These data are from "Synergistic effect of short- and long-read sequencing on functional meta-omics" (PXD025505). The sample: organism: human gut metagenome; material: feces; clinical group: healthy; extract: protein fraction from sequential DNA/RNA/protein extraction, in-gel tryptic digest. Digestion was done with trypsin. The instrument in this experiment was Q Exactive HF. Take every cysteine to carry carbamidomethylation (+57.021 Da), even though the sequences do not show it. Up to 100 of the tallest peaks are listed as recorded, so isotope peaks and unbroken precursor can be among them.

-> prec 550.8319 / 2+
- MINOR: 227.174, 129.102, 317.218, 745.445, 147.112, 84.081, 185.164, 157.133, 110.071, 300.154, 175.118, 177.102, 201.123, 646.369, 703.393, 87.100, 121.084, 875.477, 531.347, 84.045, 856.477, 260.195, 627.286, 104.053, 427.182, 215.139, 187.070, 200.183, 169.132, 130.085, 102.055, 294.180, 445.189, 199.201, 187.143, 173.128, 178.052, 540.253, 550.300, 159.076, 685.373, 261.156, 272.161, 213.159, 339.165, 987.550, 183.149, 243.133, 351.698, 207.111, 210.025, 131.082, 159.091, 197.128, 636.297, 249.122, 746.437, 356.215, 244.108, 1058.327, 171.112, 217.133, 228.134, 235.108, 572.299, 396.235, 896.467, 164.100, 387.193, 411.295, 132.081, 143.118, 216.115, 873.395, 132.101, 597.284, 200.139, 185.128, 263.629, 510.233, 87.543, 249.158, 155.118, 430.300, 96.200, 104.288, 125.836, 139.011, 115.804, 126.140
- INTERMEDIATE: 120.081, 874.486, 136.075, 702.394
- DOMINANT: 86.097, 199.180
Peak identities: 147.112: y1 +K, 260.195: y2 +L, 317.218: y3 +G, 430.300: y4 +I, 531.347: y5 +T, 646.369: y6 +D, 745.445: y7 +V, 874.486: y8 +E, 227.174: b2 +LI, 356.215: b3 +E, 129.102: y1-H2O, 130.085: y1-NH3, 856.477: y8-H2O, 199.180: a2, 143.118: IG-CO internal, 171.112: IG internal, 187.143: TI-CO internal, 197.128: TI-H2O internal, 215.139: TI internal, 243.133: IE internal, 272.161: TIG internal, 445.189: EVDT internal, 84.045: E-H2O immonium, 84.081: K-NH3 immonium, 86.097: L/I immonium, 102.055: E immonium, 87.100: L/I immonium isotope, 200.183: a2 isotope
Proposed peptide: LIEVDTIGLK (99%)
Modified residues: none
Intensity explained: 60%
Bonds covered: 8 of 9
Measured neutral mass: 1099.649 Da
Residues whose order the peaks leave open: none